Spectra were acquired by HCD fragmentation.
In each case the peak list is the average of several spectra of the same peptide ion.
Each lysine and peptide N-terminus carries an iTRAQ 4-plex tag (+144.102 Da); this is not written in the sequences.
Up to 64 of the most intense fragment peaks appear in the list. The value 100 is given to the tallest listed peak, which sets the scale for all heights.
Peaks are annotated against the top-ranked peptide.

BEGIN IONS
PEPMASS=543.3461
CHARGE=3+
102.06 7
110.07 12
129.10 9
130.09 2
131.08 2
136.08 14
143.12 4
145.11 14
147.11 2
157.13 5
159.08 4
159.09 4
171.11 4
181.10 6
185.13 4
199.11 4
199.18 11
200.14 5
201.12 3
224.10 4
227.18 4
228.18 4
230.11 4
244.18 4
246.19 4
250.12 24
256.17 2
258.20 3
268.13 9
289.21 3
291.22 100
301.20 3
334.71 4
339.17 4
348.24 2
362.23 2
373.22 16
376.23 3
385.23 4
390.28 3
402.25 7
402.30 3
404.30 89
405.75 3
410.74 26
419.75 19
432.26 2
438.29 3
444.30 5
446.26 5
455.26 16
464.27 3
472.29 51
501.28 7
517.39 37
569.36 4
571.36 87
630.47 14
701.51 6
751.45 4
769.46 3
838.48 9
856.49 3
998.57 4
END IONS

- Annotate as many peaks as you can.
  291.22 = y1, 404.30 = y2, 571.36 = b4, 472.29 = b3, 517.39 = y3, 373.22 = b2, 145.11 = tag ion, 630.47 = y4, 199.18 = int(LI-CO), 838.48 = b7-H2O, 102.06 = immonium E, 701.51 = y5, 181.10 = int(PT-H2O), 157.13 = int(AL-CO), 444.30 = a3, 751.45 = b6-H2O, 230.11 = int(SAA), 185.13 = int(AL), 227.18 = int(LI), 998.57 = b9, 159.08 = int(SA), 244.18 = b1, 171.11 = int(PT-CO), 199.11 = int(PT), 769.46 = b6, 856.49 = b7, 256.17 = int(AAL), 131.08 = int(SA-CO)

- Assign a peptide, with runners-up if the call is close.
  VEVVPTSAALILK 99%

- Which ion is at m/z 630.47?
  Assignment for m/z 630.47: y4, i.e. the last 4 residues (LILK), charge 1+.

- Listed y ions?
  y1, y2, y3, y4 and y5.